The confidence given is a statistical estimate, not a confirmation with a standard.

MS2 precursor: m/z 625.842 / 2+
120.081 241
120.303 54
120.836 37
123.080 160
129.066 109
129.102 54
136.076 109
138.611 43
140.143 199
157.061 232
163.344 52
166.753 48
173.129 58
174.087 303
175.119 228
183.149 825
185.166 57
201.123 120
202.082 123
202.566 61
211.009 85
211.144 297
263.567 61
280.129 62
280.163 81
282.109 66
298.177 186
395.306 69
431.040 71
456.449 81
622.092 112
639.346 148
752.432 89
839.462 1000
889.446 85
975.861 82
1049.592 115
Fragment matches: 175.119 y1; 639.346 y5; 752.432 y6; 839.462 y7; 1049.592 y9; 202.082 b2; 282.109 b3-17; 174.087 a2; 280.163 int SPI-18; 298.177 int SPI; 136.076 imm Y
Candidate sequences:
  NSPISLSTIYR (confidence 99%)
Modified residues: none
Molecular formula: C55H91N15O18
Theoretical neutral mass: 1249.6667 Da
Explained intensity: 42%
Backbone bonds with an ion: 5 of 10
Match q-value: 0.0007
Source protein: Ferric uptake regulation protein (fur, Q55244)
Organism: Synechococcus elongatus
Precursor neutral mass: 1249.669 Da

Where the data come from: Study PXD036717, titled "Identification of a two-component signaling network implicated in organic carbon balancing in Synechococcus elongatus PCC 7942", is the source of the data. This one is from Synechococcus elongatus PCC 7942 = FACHB-805. Enzyme used for proteolysis: trypsin. The data come from Q Exactive. Where isotope peaks gave a fragment's charge, it was converted to its singly charged m/z.